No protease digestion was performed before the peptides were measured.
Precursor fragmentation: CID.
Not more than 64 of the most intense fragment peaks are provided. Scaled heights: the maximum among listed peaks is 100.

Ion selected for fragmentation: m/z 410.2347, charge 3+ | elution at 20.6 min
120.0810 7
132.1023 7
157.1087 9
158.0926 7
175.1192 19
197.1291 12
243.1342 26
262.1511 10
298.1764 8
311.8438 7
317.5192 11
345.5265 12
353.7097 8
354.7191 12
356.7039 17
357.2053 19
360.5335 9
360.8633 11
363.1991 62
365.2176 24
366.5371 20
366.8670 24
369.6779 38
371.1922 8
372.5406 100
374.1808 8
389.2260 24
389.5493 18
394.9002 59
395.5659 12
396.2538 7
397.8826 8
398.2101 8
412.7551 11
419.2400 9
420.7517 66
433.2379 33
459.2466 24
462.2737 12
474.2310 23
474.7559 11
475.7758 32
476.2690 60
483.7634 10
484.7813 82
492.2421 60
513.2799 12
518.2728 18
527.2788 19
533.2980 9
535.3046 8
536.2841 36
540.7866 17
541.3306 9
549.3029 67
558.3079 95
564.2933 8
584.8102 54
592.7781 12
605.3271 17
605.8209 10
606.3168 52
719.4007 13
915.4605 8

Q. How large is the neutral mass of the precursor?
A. Neutral mass = 3 × (m/z − 1.00728) = 1227.682 Da.

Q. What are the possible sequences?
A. RRNVWKQEL
Probability correct: 0.99

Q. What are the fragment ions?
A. b7²⁺ 484.78, b8²⁺ 549.30, b6²⁺ 420.75, b7-NH3²⁺ 476.27, b7-H2O²⁺ 475.78, y2-H2O 243.13, b5²⁺ 356.70, b8-NH3²⁺ 540.79, b2²⁺ 157.11, y3-H2O 371.19, y1 132.10
Likely also present: RRYFLETSR/3 at m/z 409.89, with y1 175.12, y2 262.15, y3 363.20, y4 492.24, y5 605.33, y7 915.46